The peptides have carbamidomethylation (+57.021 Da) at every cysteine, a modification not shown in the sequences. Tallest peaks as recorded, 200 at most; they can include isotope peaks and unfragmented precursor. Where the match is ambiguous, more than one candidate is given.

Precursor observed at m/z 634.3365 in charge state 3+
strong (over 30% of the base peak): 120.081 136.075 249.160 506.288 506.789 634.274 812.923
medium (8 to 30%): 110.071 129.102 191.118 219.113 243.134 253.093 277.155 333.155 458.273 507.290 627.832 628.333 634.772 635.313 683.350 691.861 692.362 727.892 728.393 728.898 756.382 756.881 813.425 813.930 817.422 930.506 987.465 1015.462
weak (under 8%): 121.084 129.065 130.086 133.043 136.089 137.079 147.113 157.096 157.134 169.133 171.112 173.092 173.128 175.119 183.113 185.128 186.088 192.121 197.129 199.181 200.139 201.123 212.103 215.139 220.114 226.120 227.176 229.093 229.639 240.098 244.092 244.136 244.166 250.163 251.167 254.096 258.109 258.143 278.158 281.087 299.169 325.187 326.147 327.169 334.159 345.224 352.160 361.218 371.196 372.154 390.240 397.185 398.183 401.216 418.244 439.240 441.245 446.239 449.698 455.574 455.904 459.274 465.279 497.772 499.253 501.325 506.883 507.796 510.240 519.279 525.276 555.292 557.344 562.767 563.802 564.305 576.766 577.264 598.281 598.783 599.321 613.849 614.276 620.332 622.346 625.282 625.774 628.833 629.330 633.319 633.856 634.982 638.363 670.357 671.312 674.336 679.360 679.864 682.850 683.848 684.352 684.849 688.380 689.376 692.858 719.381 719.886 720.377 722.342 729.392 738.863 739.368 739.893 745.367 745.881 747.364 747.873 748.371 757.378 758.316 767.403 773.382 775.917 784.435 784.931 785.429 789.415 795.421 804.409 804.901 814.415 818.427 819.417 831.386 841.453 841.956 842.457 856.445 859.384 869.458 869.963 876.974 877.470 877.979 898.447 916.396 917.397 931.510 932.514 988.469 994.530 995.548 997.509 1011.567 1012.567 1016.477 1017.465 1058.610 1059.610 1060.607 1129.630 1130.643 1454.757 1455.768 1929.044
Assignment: YLLEQGADPNIADRLGR, probability 99%
Mods: none
Formula: C82H133N25O27
Monoisotopic mass: 1899.9803 Da
Share of listed intensity explained: 52%
Bond coverage: 11 of 16
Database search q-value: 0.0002
Precursor neutral mass: 1899.988 Da
Stretches of unproven order: P9-D13, L15-G16
Peak assignments:
- internal GA, 129.07
- imm. Y, 136.08
- imm. Y 13C, 137.08
- internal IA-CO, 157.13
- internal LG, 171.11
- y1, 175.12
- internal IA, 185.13
- internal QG, 186.09
- internal LL-CO, 199.18
- internal PN, 212.10
- internal LE-CO, 215.14
- internal LL, 227.18
- internal EQ-H2O, 240.10
- internal LE, 243.13
- internal GAD, 244.09
- internal LE 13C, 244.14
- a2, 249.16
- a2 13C, 250.16
- a2 13C2, 251.17
- internal EQ, 258.11
- b2, 277.16
- b2 13C, 278.16
- internal NIA, 299.17
- internal PNI, 325.19
- y3, 345.22
- internal QGAD, 372.15
- b3, 390.24
- y9-NH3 2+, 497.77
- y4, 501.33
- y9 2+, 506.29
- y9 2+ 13C, 506.79
- y9 2+ 13C2, 507.29
- y9 2+ 13C3, 507.80
- b4, 519.28
- y10-NH3 2+, 555.29
- y10 2+, 563.80
- y10 2+ 13C, 564.31
- y11 2+, 599.32
- y12 2+, 627.83
- y12 2+ 13C, 628.33
- y12 2+ 13C2, 628.83
- y12 2+ 13C3, 629.33
- y6-NH3, 670.36
- y13-H2O 2+, 682.85
- y13-NH3 2+, 683.35
- y13-NH3 2+ 13C, 683.85
- y13-NH3 2+ 13C2, 684.35
- y13-NH3 2+ 13C3, 684.85
- y13 2+, 691.86
- y13 2+ 13C, 692.36
- y13 2+ 13C2, 692.86
- y14-NH3 2+, 747.87
- y14-NH3 2+ 13C, 748.37
- y14 2+, 756.38
- y14 2+ 13C, 756.88
- y14 2+ 13C2, 757.38
- y15-NH3 2+, 804.41
- y15 2+, 812.92
- y15 2+ 13C, 813.43
- y15 2+ 13C2, 813.93
- y16 2+, 869.46
- y16 2+ 13C, 869.96
- y9, 1011.57
- y9 13C, 1012.57

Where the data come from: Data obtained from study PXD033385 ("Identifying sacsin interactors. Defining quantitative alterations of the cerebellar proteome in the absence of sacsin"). Species listed for the study: Homo sapiens and Mus musculus. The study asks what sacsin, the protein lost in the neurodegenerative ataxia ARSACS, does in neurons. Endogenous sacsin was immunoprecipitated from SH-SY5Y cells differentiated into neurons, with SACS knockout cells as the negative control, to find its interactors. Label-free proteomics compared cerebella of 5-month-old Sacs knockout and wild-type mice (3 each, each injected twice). The sample: strain: C57BL/6; material: cerebellum; genotype: Sacs knockout; extract: whole tissue lysate (8 M urea); method: Orbitrap Exploris 480. The protease here was trypsin. Peptides were fragmented with HCD.